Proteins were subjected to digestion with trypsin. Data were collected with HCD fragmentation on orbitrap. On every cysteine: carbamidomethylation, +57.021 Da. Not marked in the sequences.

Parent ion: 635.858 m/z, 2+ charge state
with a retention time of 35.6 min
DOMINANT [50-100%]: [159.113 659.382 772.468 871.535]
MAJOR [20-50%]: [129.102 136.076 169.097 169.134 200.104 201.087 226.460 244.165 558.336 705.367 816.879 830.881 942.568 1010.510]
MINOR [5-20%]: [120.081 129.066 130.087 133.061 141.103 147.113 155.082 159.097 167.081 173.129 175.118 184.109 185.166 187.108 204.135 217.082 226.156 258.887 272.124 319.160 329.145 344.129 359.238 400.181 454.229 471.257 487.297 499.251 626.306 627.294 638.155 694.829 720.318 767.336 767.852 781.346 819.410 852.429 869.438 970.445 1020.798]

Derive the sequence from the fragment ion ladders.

At charge 2+, a precursor m/z of 635.858 gives a neutral mass of 1269.701 Da.

Start at 19.018 (water plus a proton) and follow the y series from the C-terminus:
y1 175.118: +156.100 = R
y3 359.238: +184.120 = maybe A + L/I; order not shown
y4 487.297: +128.059 = Q
y5 558.336: +71.039 = A
y6 659.382: +101.046 = T
y7 772.468: +113.086 = L/I
y8 871.535: +99.067 = V
y9 942.568: +71.033 = A
Last y ion to MH+: 328.14 = an unresolved gap

In the b series, reading runs from the N-terminus and begins at a proton (1.007):
b? 129.066: +128.059 = maybe Q, or A + G; order not shown
b? 200.104: +71.038 = A
b? 329.145: +129.041 = E
b? 400.181: +71.036 = A
b? 499.251: +99.070 = V

Sequence with mass gaps: (128.059 Da)AEAVLTAQ(184.120 Da)R. L stands for leucine or isoleucine, which have the same mass.

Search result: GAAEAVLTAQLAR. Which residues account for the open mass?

128.059 = GA (calculated 128.059)
184.120 = LA (calculated 184.121)
Calculated mass 1269.704 Da; observed 1269.701 Da.

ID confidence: secure
Matched peaks:
175.118,y1
359.238,y3
487.297,y4
558.336,y5
659.382,y6
772.468,y7
871.535,y8
942.568,y9
129.066,b2
200.104,b3
329.145,b4
400.181,b5
499.251,b6
471.257,a6
272.124,int. AAE